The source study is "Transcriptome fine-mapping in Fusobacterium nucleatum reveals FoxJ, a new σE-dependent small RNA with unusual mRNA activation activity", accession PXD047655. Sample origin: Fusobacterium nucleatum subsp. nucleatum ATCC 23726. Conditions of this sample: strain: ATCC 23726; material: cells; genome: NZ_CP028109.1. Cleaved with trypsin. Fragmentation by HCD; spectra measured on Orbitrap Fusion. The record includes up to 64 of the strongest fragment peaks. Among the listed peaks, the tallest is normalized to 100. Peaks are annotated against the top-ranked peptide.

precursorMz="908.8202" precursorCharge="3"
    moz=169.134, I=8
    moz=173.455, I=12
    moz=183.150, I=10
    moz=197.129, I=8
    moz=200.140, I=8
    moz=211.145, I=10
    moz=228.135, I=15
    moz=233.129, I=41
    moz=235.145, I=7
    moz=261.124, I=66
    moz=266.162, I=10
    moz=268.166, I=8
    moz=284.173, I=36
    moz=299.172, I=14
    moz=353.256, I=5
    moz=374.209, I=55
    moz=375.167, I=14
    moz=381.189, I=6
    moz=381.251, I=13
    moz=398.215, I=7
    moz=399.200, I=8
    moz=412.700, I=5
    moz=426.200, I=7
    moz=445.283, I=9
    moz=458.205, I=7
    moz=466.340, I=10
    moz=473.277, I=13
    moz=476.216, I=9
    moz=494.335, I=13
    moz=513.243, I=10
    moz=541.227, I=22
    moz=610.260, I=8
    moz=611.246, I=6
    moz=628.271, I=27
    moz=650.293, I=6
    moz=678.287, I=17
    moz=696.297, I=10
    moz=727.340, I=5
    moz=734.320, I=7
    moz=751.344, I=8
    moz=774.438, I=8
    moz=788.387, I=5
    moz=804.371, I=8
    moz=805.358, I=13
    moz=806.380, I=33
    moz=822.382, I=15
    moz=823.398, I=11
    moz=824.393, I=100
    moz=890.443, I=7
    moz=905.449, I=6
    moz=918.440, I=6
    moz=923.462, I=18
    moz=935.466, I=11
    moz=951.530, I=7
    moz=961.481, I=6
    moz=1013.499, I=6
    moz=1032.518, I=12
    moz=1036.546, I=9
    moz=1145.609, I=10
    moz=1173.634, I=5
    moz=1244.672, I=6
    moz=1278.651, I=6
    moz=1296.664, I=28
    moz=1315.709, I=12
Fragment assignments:
mz,ion
284.173,y(2) +HK
398.215,y(3) +N
513.243,y(4) +D
628.271,y(5) +N[Deamidated]
727.340,y(6) +V
824.393,y(7) +P
412.700,y(7)(2+)
923.462,y(8) +V
1036.546,y(9) +L
1296.664,y(11) +PY
381.251,b(4)
494.335,b(5) +L
1173.634,b(11)
1244.672,b(12) +A
1315.709,b(13) +A
266.162,y(2)-H2O
381.189,y(3)-NH3
610.260,y(5)-H2O
611.246,y(5)-NH3
806.380,y(7)-H2O
905.449,y(8)-H2O
1278.651,y(11)-H2O
951.530,b(9)-H2O
353.256,a(4)
466.340,a(5)
169.134,internal VP-CO
183.150,internal LP-CO
197.129,internal VP
211.145,internal LP
233.129,internal PY-CO
261.124,internal PY
268.166,internal GLP
374.209,internal LPY
375.167,internal PYN
473.277,internal PYLV
476.216,internal PYNT
541.227,internal PVN[Deamidated]DN
678.287,internal PVN[Deamidated]DNH
What it could be:
1. LGLPLPYNTFGAAIPYLVPVN[Deamidated]DNHK	medium, 75%
2. LGLPLPYNTFGAAIPYLVPVNDN[Deamidated]HK	very low, 20%
The fragments leave the site open.
Species: Fusobacterium nucleatum